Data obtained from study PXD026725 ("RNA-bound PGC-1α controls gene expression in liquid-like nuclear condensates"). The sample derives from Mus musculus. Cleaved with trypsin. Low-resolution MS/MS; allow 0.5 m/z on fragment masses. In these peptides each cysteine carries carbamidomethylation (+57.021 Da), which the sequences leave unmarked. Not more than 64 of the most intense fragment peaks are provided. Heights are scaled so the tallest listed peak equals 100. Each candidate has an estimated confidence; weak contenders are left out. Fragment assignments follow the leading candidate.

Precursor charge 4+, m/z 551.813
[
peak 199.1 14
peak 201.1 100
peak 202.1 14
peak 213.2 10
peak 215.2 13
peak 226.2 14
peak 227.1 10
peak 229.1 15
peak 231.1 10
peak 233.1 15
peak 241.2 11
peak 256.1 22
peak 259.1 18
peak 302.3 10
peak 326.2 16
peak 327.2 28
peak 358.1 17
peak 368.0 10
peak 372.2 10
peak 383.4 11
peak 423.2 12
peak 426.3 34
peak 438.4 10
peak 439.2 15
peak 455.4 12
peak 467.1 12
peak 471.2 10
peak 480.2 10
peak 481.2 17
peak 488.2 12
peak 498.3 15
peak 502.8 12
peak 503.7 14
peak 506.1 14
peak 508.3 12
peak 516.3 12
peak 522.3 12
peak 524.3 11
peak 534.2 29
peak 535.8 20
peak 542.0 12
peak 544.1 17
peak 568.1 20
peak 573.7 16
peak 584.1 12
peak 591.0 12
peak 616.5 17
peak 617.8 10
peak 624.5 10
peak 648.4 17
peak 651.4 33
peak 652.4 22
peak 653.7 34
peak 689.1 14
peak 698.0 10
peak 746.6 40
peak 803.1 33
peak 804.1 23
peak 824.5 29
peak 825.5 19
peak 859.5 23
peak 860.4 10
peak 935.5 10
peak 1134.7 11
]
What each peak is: y4 (426.3), y6 +PK (651.4), y9 +GKV (935.5), y10(2+) +A (503.7), y11 +K (1134.7), y11(2+) (568.1), y12(2+) +L (624.5), y13(2+) +E (689.1), y14(2+) +D (746.6), y15(2+) +I (803.1), y16(2+) +I (859.5), b2 +DI (229.1), b3 +E (358.1), a2 (201.1), y15(3+) or b9(2+) (535.8)
Proposed sequence: DIEEIIDELKAGKVPKPGPR
Conf.: 0.99
Alternatives: none
PTMs: none
Calculated mass: 2203.2212 Da
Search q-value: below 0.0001
Protein: NADH dehydrogenase [ubiquinone] flavoprotein 2, mitochondrial (Ndufv2, Q9D6J6)
Organism: Mus musculus
Order taken from the database: D1-I2, G12-V14, P15-K16, P17-R20